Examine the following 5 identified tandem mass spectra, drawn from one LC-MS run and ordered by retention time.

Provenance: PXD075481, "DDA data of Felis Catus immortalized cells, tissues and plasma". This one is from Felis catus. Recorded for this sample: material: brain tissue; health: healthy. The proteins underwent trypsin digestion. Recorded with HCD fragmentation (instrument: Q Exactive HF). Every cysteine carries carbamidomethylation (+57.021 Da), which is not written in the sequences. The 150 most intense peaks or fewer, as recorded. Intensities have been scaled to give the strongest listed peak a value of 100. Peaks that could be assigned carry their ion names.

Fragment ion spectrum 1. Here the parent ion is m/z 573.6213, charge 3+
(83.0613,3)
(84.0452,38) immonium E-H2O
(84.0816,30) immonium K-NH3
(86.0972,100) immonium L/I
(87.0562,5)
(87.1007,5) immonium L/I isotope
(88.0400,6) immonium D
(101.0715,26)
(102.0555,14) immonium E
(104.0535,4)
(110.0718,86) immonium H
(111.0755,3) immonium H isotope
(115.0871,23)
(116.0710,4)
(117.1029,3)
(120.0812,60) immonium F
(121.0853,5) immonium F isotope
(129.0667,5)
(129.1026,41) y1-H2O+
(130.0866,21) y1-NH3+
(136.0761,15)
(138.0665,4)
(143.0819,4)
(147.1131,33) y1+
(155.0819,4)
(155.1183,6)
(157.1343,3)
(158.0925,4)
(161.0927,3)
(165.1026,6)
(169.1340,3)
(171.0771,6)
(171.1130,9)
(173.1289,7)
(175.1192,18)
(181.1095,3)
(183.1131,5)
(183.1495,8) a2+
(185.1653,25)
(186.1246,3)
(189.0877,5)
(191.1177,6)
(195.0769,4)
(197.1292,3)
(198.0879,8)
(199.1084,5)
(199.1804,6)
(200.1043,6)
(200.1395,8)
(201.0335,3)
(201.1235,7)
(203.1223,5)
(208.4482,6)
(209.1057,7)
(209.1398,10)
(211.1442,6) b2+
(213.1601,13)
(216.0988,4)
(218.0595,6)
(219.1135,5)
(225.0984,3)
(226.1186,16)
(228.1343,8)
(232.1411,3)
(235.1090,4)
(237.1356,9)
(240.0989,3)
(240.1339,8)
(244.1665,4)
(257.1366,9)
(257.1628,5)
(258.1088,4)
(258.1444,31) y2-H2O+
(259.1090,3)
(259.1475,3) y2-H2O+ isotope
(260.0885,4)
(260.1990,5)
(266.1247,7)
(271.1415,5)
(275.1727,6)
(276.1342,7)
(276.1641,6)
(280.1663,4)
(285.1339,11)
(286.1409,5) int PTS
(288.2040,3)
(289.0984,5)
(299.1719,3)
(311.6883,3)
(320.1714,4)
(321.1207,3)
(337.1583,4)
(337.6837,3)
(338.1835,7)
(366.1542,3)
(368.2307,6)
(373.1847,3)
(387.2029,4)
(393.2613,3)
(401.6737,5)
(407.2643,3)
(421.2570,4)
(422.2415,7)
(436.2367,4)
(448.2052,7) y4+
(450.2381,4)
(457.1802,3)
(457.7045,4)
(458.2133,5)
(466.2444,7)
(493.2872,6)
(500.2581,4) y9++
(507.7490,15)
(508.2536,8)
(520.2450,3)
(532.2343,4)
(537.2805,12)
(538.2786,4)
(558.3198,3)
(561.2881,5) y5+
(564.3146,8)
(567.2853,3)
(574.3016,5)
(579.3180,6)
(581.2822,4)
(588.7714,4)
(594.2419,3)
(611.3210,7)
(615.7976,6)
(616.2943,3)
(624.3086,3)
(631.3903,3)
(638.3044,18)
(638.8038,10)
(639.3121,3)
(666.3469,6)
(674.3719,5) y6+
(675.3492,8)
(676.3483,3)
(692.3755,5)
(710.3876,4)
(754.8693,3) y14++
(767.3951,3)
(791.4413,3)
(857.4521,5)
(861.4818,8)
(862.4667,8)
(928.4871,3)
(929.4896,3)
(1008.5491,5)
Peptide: LPTSSFSHSTLLGDEK
Assignment confidence: probable, 90%
Mods: none
Share of listed intensity explained: 41%
Protein's organism: Felis catus
Residues the ladder does not order: L1-P2, T3-S7, H8-T10, G13-E15

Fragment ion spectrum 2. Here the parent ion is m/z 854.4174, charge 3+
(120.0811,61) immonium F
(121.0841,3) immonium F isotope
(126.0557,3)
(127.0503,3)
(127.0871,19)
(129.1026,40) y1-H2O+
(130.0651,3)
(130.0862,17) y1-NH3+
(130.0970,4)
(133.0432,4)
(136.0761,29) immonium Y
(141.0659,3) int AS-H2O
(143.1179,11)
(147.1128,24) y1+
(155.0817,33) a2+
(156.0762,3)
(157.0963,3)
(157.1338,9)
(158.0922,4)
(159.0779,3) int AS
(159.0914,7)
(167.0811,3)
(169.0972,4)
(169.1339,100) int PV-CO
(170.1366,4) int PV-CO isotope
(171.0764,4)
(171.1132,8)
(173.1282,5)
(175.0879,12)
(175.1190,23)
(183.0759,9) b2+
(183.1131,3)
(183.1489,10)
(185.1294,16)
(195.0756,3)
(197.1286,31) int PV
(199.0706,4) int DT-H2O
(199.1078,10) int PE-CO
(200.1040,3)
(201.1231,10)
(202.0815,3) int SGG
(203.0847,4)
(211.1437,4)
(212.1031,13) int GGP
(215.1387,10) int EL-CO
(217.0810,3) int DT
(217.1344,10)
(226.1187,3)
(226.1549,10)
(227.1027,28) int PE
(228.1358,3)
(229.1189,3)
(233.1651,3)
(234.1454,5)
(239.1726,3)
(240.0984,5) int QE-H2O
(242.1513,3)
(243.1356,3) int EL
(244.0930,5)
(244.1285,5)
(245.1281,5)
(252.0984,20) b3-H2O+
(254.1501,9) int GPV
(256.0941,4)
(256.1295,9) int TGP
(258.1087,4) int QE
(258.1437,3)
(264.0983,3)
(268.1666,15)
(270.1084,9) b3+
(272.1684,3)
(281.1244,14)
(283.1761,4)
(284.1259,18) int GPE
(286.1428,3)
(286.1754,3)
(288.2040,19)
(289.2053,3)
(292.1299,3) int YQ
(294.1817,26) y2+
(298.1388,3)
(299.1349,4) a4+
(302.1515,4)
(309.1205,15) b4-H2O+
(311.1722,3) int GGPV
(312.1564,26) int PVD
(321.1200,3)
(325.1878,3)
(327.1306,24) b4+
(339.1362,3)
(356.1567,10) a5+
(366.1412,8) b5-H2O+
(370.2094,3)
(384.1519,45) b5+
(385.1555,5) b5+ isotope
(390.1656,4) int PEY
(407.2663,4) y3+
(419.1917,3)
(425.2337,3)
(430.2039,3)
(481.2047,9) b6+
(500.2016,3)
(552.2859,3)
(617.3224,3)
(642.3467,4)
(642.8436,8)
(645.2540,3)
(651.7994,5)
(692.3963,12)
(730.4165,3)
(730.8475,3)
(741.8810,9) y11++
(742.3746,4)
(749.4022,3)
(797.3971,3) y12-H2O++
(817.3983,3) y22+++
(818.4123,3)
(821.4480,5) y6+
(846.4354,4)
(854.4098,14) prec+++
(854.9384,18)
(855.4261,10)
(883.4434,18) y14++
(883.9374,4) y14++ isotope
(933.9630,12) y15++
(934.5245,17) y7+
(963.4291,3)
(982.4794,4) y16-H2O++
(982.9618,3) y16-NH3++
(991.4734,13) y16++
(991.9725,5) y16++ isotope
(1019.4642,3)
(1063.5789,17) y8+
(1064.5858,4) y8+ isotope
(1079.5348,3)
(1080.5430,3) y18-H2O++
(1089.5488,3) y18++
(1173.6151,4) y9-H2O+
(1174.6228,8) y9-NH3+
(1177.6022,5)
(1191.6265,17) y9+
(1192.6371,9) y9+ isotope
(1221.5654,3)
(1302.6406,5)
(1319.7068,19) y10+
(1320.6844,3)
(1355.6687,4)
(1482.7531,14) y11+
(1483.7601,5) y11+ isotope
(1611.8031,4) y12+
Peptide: [Gln->pyro-Glu]-QASGGPVDTGPEYQQELERELFK
Assignment confidence: confident, 99%
Mods: cyclisation to pyroglutamate on the N-terminus
Share of listed intensity explained: 66%
Protein's organism: Felis catus
Residues the ladder does not order: G10-P11, E18-E20

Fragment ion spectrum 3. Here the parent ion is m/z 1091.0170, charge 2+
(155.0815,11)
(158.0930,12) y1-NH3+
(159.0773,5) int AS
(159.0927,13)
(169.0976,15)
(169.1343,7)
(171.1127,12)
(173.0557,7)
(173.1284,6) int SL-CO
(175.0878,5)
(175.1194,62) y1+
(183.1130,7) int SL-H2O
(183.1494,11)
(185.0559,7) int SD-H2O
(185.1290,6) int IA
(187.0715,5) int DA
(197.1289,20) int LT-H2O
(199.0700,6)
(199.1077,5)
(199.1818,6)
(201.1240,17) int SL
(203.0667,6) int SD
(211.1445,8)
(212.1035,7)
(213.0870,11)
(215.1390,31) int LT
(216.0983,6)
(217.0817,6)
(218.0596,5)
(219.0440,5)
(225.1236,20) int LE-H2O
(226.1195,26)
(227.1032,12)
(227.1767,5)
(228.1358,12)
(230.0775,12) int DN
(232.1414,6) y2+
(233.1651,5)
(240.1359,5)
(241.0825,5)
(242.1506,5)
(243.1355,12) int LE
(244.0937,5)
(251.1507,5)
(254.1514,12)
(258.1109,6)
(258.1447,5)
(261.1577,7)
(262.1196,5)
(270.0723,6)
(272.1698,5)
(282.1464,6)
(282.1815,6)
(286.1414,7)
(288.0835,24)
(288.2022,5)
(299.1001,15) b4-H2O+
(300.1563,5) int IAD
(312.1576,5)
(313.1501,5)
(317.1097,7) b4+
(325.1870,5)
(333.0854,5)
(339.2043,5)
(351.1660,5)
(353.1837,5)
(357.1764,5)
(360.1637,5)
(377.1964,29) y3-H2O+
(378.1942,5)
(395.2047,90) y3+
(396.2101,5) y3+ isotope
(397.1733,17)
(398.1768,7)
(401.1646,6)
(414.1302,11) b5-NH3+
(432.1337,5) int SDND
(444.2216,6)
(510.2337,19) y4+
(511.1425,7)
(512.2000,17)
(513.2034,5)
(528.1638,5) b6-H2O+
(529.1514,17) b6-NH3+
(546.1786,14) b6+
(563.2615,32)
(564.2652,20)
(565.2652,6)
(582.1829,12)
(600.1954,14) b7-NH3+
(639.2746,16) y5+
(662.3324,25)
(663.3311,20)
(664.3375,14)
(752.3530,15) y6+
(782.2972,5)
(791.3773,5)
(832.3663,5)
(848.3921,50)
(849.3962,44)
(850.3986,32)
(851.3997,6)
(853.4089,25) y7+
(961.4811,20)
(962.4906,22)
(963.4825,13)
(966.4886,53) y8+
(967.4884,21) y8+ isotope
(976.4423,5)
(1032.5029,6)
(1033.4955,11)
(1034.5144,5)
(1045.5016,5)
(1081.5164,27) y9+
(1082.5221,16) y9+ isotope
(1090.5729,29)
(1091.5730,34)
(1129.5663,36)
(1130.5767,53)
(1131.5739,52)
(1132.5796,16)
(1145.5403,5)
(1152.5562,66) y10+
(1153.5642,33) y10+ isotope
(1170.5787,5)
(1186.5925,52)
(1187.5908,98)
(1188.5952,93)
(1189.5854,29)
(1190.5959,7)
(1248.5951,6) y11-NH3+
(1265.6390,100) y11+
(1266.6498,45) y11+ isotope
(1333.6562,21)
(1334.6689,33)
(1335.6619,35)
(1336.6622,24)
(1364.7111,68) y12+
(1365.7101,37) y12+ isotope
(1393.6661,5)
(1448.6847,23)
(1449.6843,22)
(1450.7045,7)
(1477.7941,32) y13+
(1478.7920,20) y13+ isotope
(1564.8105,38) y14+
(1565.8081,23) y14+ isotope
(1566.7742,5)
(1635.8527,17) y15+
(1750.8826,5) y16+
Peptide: GGSDNDASLVIADLTLEDYGR
Assignment confidence: confident, 99%
Mods: none
Share of listed intensity explained: 43%
Protein's organism: Felis catus
Residues the ladder does not order: G1-D4

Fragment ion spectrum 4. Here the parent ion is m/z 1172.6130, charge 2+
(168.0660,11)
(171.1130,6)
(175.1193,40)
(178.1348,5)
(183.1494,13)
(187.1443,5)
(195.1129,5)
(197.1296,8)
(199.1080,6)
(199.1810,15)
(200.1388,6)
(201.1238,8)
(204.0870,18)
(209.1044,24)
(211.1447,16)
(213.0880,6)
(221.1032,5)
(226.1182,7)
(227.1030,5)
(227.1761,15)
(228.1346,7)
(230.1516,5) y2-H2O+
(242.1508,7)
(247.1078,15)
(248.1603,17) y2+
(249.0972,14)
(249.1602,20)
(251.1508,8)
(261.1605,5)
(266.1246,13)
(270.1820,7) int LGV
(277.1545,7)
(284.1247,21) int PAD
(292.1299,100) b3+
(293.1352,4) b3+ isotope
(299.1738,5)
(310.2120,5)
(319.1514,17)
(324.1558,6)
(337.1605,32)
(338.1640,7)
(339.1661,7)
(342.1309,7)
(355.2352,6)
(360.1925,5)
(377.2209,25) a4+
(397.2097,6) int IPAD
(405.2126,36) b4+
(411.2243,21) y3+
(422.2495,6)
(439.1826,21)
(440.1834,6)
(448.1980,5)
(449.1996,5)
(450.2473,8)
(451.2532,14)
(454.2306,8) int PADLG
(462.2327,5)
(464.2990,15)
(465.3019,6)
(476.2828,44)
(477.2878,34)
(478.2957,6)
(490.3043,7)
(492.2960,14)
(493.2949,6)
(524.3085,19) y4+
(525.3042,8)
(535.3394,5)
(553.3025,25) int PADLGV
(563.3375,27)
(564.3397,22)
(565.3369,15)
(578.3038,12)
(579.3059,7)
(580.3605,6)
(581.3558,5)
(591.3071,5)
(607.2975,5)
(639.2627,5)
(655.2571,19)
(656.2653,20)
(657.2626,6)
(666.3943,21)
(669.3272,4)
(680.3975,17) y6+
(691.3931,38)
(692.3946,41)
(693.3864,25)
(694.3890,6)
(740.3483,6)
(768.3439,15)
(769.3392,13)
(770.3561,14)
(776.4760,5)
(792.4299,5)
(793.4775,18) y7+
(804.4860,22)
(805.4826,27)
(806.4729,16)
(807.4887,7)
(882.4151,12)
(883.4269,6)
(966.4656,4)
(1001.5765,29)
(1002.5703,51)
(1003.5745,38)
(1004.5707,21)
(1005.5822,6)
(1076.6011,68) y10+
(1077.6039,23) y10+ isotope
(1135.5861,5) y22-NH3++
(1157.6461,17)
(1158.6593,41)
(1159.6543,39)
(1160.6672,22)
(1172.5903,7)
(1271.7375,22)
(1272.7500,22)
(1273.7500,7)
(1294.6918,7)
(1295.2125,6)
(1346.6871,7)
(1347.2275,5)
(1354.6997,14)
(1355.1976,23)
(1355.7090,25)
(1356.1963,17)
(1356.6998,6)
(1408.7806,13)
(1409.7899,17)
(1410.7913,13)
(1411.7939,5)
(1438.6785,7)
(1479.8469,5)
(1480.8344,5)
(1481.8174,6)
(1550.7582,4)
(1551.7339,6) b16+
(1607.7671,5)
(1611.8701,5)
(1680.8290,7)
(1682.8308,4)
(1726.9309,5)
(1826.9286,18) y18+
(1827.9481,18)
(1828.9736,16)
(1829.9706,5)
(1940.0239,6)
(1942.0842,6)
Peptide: GAYIIGSSGFDSIPADLGVIYTK
Assignment confidence: probable, 90%
Mods: none
Share of listed intensity explained: 21%
Protein's organism: Felis catus
Residues the ladder does not order: G1-Y3, G6-I13, P14-D16, G18-V19, T22-K23

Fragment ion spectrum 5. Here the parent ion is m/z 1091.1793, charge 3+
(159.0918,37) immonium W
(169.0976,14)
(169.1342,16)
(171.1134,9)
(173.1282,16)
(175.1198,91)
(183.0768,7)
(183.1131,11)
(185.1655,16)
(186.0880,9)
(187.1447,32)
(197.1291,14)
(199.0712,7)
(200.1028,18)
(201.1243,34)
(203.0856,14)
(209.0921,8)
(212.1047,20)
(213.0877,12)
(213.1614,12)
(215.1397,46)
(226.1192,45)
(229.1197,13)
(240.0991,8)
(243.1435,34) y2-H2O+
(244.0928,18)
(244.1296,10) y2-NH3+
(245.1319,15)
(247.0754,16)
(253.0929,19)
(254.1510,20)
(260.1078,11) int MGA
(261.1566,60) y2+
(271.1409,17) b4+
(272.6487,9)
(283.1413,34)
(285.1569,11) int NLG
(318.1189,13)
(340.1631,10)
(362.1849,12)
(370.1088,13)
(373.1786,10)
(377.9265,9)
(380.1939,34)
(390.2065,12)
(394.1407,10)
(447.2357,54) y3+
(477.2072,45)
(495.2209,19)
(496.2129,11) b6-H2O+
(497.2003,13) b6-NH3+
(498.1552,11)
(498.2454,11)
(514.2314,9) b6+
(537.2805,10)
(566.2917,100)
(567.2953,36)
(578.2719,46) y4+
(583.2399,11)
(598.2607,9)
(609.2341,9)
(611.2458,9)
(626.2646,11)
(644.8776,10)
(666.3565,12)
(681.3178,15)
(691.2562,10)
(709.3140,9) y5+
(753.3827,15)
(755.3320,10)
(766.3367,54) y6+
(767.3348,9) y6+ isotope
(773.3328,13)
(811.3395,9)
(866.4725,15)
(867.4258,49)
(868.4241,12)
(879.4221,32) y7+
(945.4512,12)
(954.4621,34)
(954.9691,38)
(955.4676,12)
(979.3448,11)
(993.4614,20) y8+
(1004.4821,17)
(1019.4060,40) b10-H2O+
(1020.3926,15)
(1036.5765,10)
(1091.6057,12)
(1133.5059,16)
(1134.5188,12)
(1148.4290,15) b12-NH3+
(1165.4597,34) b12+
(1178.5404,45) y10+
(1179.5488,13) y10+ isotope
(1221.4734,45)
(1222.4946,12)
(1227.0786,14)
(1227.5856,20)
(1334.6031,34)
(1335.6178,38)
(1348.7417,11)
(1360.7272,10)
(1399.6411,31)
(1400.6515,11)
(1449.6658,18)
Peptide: GGGVNEYDNMGAMAVTLAQTLGQNLGMMWNK
Assignment confidence: probable, 90%
Mods: none
Share of listed intensity explained: 27%
Protein's organism: Felis catus
Residues the ladder does not order: G1-V4, N5-E6, Y7-A12, M13-L21, G22-Q23, N30-K31